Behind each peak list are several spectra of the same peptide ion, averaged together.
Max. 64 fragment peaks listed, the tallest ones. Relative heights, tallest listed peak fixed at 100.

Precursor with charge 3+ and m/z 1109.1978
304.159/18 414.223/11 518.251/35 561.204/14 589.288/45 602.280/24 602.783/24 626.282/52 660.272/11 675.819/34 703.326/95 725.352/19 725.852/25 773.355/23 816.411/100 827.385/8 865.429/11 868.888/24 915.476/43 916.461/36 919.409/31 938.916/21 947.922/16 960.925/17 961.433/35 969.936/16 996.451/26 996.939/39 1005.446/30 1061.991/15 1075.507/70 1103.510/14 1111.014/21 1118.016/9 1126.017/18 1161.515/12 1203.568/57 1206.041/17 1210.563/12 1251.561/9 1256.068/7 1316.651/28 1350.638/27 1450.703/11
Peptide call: NC[Carbamidomethyl]QILHVEQEVVGDDTTALQC[Carbamidomethyl]VLNADVER
Conf.: very strong, 99%
Theoretical neutral mass: 3324.5715 Da
Intensity explained: 85%
Stretches of unproven order: N1-V7, E8-E10, G13-D15, D26-V27, E28-R29
Fragment matches: 304.159 [y_2], 414.223 [int(TALQ)], 518.251 [y_4], 589.288 [y_5], 602.280 [y_10++], 602.783 [y_10++ 13C], 626.282 [b_10++], 675.819 [b_11++], 703.326 [y_6], 725.352 [b_12++], 725.852 [b_12++ 13C], 816.411 [y_7], 865.429 [b_7], 868.888 [b_15++], 915.476 [y_8], 919.409 [b_16++], 938.916 [y_17++], 960.925 [b_17-H2O++], 961.433 [b_17-NH3++], 969.936 [b_17++], 996.451 [b_18-H2O++], 996.939 [b_18-NH3++], 1005.446 [b_18++], 1061.991 [b_19++], 1075.507 [y_9], 1103.510 [parent-NH3+++], 1126.017 [b_20++], 1203.568 [y_10], 1206.041 [b_21++], 1251.561 [b_10], 1316.651 [y_11], 1350.638 [b_11]

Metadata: The sample was prepared from Zea mays. Fragmentation was carried out by CID.